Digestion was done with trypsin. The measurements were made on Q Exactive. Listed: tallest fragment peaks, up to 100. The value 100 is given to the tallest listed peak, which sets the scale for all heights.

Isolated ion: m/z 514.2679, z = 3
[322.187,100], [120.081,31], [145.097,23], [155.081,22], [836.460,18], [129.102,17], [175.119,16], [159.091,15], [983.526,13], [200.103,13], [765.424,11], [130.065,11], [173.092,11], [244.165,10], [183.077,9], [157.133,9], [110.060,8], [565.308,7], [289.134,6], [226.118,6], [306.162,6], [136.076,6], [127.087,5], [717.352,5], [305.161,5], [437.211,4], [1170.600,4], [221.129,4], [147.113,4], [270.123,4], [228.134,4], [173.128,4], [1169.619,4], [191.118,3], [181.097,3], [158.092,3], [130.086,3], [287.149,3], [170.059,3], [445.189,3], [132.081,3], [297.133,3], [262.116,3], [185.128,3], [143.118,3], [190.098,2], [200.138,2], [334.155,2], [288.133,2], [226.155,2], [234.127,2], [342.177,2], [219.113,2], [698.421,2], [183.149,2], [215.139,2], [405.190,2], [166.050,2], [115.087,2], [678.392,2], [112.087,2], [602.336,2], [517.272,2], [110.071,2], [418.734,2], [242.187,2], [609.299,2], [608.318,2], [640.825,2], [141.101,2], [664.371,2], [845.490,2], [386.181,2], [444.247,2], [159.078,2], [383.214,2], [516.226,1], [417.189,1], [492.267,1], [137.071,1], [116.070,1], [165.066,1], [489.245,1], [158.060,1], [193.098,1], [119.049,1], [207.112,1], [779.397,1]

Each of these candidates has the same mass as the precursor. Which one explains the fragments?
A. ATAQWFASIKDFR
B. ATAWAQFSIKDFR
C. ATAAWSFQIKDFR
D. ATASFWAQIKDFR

Option A.

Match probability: 99%
Assignments: 175.119 (y(1)), 322.187 (y(2)), 437.211 (y(3)), 219.113 (y(3)++), 565.308 (y(4)), 678.392 (y(5)), 765.424 (y(6)), 383.214 (y(6)++), 836.460 (y(7)), 418.734 (y(7)++), 983.526 (y(8)), 492.267 (y(8)++), 1169.619 (y(9)), 173.092 (b(2)), 158.092 (y(1)-NH3), 305.161 (y(2)-NH3), 640.825 (y(10)-NH3++), 155.081 (b(2)-H2O), 226.118 (b(3)-H2O), 145.097 (a(2)), 159.078 (AS internal), 200.103 (AQ internal), 242.187 (IK internal), 306.162 (WF-CO internal), 334.155 (WF internal), 386.181 (AQW internal), 405.190 (WFA internal), 444.247 (SIKD internal), 112.087 (imm. R-NH3), 120.081 (imm. F), 159.091 (imm. W)